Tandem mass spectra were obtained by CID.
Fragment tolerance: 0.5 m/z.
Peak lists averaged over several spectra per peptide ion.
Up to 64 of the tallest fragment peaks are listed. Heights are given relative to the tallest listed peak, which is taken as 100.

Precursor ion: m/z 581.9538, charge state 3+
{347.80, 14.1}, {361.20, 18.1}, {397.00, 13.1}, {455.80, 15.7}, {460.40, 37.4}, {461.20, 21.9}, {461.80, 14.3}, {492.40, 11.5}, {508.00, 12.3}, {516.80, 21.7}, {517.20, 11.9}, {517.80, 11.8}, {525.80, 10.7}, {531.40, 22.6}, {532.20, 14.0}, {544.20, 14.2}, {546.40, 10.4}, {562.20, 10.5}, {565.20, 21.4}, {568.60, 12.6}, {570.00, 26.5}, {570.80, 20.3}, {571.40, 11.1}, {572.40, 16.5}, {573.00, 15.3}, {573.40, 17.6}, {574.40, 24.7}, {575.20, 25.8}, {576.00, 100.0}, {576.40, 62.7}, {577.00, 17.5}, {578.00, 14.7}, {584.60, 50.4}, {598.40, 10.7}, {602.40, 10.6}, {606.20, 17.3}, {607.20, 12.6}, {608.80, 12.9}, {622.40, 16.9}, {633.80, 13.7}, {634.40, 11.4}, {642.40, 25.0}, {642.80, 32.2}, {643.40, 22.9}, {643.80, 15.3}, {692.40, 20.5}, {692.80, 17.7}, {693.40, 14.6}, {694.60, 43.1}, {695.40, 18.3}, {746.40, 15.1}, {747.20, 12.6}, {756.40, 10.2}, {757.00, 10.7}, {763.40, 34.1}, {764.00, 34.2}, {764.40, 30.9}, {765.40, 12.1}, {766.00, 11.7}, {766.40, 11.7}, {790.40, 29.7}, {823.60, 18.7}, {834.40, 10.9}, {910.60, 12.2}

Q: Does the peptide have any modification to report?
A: Yes - oxidation on M7.

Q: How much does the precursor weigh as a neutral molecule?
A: Neutral mass = 3 × (m/z − 1.00728) = 1742.840 Da.

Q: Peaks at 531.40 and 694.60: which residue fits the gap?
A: For a gap of 163.20, the match is tyrosine (Y), with residue mass 163.06.

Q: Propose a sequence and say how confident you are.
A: LTQSADM(+15.99)ASEYAVTLK (99%)

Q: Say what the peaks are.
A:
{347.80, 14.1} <none>, {361.20, 18.1} <none>, {397.00, 13.1} <none>, {455.80, 15.7} <y8^2>, {460.40, 37.4} <y4>, {461.20, 21.9} <none>, {461.80, 14.3} <none>, {492.40, 11.5} <none>, {508.00, 12.3} <none>, {516.80, 21.7} <none>, {517.20, 11.9} <none>, {517.80, 11.8} <none>, {525.80, 10.7} <b10^2>, {531.40, 22.6} <y5>, {532.20, 14.0} <none>, {544.20, 14.2} <none>, {546.40, 10.4} <none>, {562.20, 10.5} <none>, {565.20, 21.4} <none>, {568.60, 12.6} <none>, {570.00, 26.5} <none>, {570.80, 20.3} <none>, {571.40, 11.1} <none>, {572.40, 16.5} <none>, {573.00, 15.3} <none>, {573.40, 17.6} <none>, {574.40, 24.7} <none>, {575.20, 25.8} <none>, {576.00, 100.0} <parent-H2O^3>, {576.40, 62.7} <none>, {577.00, 17.5} <none>, {578.00, 14.7} <none>, {584.60, 50.4} <none>, {598.40, 10.7} <b6-H2O or b11-H2O^2>, {602.40, 10.6} <none>, {606.20, 17.3} <none>, {607.20, 12.6} <none>, {608.80, 12.9} <none>, {622.40, 16.9} <y11^2>, {633.80, 13.7} <none>, {634.40, 11.4} <none>, {642.40, 25.0} <none>, {642.80, 32.2} <b12^2>, {643.40, 22.9} <none>, {643.80, 15.3} <none>, {692.40, 20.5} <b13^2 or y13-H2O^2>, {692.80, 17.7} <none>, {693.40, 14.6} <none>, {694.60, 43.1} <y6>, {695.40, 18.3} <y6 iso1>, {746.40, 15.1} <b7-NH3>, {747.20, 12.6} <none>, {756.40, 10.2} <none>, {757.00, 10.7} <none>, {763.40, 34.1} <b7>, {764.00, 34.2} <none>, {764.40, 30.9} <none>, {765.40, 12.1} <none>, {766.00, 11.7} <none>, {766.40, 11.7} <none>, {790.40, 29.7} <none>, {823.60, 18.7} <y7>, {834.40, 10.9} <b8>, {910.60, 12.2} <y8>

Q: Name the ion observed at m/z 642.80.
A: The ion observed at m/z 642.80 is b12^2. It represents the first 12 residues (LTQSADMASEYA), charge 2+.

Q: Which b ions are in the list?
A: b7, b8, b10 and b12.